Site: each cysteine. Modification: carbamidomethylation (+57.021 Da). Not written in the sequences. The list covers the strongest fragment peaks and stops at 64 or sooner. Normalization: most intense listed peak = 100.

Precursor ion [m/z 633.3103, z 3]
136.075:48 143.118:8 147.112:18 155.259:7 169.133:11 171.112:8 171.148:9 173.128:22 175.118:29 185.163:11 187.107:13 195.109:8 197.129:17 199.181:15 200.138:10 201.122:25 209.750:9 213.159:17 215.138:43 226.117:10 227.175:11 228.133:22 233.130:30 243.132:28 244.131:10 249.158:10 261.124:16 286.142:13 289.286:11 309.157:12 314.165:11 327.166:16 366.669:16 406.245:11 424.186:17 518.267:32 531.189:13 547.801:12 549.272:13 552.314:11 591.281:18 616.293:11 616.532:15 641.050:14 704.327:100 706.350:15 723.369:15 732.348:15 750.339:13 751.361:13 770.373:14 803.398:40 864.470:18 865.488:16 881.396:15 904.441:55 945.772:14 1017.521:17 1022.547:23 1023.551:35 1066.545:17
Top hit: M[Oxidation]IYPQTMLTVADNTGAR, probability 0.99
Modified residues: oxidation on M1 | Elemental formula: C80H132N22O27S2 | Matched intensity: 41% | Bond coverage: 9 of 16
Ions assigned:
136.075 48 imm(Y)
143.118 8 unknown
147.112 18 unknown
155.259 7 unknown
169.133 11 unknown
171.112 8 unknown
171.148 9 unknown
173.128 22 unknown
175.118 29 y1
185.163 11 unknown
187.107 13 unknown
195.109 8 unknown
197.129 17 b2-64
199.181 15 unknown
200.138 10 unknown
201.122 25 unknown
209.750 9 unknown
213.159 17 unknown
215.138 43 unknown
226.117 10 unknown
227.175 11 unknown
228.133 22 unknown
233.130 30 a2
243.132 28 unknown
244.131 10 unknown
249.158 10 unknown
261.124 16 b2
286.142 13 unknown
289.286 11 unknown
309.157 12 unknown
314.165 11 unknown
327.166 16 int. PQT
366.669 16 unknown
406.245 11 unknown
424.186 17 b3
518.267 32 y5
531.189 13 unknown
547.801 12 unknown
549.272 13 unknown
552.314 11 unknown
591.281 18 unknown
616.293 11 y12-18^2+
616.532 15 unknown
641.050 14 unknown
704.327 100 y7
706.350 15 unknown
723.369 15 unknown
732.348 15 b6-18
750.339 13 b6
751.361 13 unknown
770.373 14 unknown
803.398 40 y8
864.470 18 unknown
865.488 16 unknown
881.396 15 b7
904.441 55 y9
945.772 14 unknown
1017.521 17 y10
1022.547 23 unknown
1023.551 35 unknown
1066.545 17 unknown

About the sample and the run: Recorded for this sample: organism: bacterioplankton community (unclassified bacteria); material: seawater, 0.2-3 µm filter fraction (free-living bacteria); setting: coastal North Sea, 1 m depth, spring phytoplankton bloom; time: sampling day 7; time of day: 9 pm (late); fraction: gel slice 19. Proteolytic enzyme: trypsin. Measured on Q Exactive (HCD).